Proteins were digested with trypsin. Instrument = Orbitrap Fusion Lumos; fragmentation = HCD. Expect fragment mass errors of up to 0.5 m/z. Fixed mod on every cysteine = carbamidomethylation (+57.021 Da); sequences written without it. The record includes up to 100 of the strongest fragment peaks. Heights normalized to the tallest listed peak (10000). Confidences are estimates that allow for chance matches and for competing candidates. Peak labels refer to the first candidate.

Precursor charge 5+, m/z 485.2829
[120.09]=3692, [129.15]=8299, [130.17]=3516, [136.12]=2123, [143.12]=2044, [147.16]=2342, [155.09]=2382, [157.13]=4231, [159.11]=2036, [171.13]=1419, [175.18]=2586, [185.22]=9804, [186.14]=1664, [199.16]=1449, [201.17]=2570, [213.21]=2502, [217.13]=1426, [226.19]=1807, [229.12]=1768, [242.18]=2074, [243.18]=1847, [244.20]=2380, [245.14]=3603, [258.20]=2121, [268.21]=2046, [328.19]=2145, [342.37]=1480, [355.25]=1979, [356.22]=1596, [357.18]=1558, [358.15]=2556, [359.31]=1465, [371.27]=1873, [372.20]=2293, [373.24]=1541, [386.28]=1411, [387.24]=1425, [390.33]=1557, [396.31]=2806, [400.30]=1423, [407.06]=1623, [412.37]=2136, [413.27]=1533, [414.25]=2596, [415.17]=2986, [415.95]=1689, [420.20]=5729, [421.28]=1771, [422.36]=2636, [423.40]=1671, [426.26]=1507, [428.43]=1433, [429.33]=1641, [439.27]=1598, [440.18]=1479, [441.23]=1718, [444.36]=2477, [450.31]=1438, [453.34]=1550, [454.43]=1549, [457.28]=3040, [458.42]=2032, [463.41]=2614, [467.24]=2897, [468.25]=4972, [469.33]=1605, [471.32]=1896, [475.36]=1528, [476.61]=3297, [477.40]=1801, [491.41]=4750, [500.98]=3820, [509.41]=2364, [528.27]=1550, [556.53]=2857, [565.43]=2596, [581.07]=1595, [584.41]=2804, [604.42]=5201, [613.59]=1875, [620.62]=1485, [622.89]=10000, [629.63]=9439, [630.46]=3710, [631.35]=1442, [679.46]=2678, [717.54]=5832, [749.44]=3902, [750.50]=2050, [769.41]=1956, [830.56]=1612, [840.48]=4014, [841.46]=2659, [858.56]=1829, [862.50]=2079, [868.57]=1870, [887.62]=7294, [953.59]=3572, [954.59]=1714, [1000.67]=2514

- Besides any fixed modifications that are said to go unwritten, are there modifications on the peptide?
  No.

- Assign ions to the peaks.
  [(120.09, "imm. F"), (129.15, "y(1)-H2O"), (147.16, "y(1)"), (157.13, "a(2)"), (185.22, "b(2)"), (242.18, "b(3)"), (258.20, "y(2)-NH3"), (420.20, "y(11)^3"), (422.36, "y(3)"), (450.31, "b(5)-NH3"), (622.89, "b(13)-H2O^2"), (629.63, "y(11)^2"), (749.44, "y(6)"), (750.50, "y(6) isotope"), (840.48, "b(9)"), (841.46, "b(9) isotope"), (862.50, "y(7)"), (953.59, "b(10)"), (954.59, "b(10) isotope")]

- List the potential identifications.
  {"AIGKPCGVGLVIPGLKLPDDFKK": "99%"}

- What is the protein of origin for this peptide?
  Calponin-homology (CH) domain-containing protein (A0A913WYH0), residues 2557 to 2579.